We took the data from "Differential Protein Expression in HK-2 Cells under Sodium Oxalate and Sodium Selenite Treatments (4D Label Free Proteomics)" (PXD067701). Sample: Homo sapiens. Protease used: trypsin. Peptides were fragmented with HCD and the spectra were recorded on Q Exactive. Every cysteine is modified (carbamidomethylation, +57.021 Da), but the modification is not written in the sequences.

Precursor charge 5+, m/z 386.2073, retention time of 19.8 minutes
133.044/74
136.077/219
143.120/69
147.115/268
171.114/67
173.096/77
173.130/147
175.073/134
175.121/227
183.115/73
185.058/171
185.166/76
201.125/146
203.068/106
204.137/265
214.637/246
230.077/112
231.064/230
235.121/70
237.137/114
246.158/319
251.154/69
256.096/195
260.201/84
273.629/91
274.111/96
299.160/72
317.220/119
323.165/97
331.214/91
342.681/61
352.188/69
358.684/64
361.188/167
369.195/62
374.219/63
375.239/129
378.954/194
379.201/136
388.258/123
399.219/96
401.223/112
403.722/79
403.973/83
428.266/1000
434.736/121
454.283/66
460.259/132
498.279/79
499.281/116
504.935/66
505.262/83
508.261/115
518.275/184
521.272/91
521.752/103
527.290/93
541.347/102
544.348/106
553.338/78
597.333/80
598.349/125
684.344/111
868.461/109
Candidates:
1. DSLVHSSPHVALSHVDAR [very high]
Precursor mass error: +15.2 ppm
Explained intensity: 25%
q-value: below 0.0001
Protein: Prostaglandin F2 receptor negative regulator (PTGFRN, Q9P2B2)
Taxon: Homo sapiens
Observed mass: 1926.000 Da
Stretches of unproven order: D1-S2, L3-V4, H5-S7, P8-V10
Assigned peaks:
- 175.073: a2
- 175.121: y1
- 185.058: b2-H2O
- 203.068: b2
- 246.158: y2
- 299.160: y5++
- 342.681: y6++
- 361.188: y3
- 399.219: y7++
- 401.223: y11+++
- 434.736: y8++
- 460.259: y4
- 504.935: y14+++
- 521.272: b10-H2O++
- 684.344: y6
- 868.461: y8